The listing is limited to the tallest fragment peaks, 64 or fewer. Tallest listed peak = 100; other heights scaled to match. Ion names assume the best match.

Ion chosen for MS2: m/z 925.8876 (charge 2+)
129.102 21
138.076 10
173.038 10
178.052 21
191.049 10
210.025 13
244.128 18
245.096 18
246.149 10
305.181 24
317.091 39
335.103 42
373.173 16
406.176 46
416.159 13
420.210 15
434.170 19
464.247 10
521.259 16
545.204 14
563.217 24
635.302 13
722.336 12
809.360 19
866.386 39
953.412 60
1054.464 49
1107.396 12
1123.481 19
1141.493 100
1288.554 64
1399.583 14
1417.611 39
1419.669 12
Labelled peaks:
y1-H2O 129.102
b2-H2O 173.038
b2 191.049
int. SGV 244.128
y3 305.181
b4-H2O 317.091
b4 335.103
int. SGVE 373.173
a5 406.176
b5-H2O 416.159
y4 420.210
b5 434.170
y5 521.259
b6-H2O 545.204
b6 563.217
y6 635.302
y7 722.336
y8 809.360
y9 866.386
y10 953.412
y11 1054.464
y12-H2O 1123.481
y12 1141.493
y13 1288.554
y14-H2O 1399.583
y14 1417.611
Candidate peptides:
1. SCSGVEFSTSGSSNTDTGK - 99%
PTMs: none
Formula: C72H115N21O34S
Precursor mass error: -1.6 ppm
Share of listed intensity explained: 88%
Bond coverage: 14 of 18
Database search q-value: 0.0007
Order taken from the database: S1-C2, S3-G4, T17-K19

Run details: Species in the dataset: Homo sapiens and Mus musculus. Proteins were proteolysed with trypsin. Instrument: Q Exactive.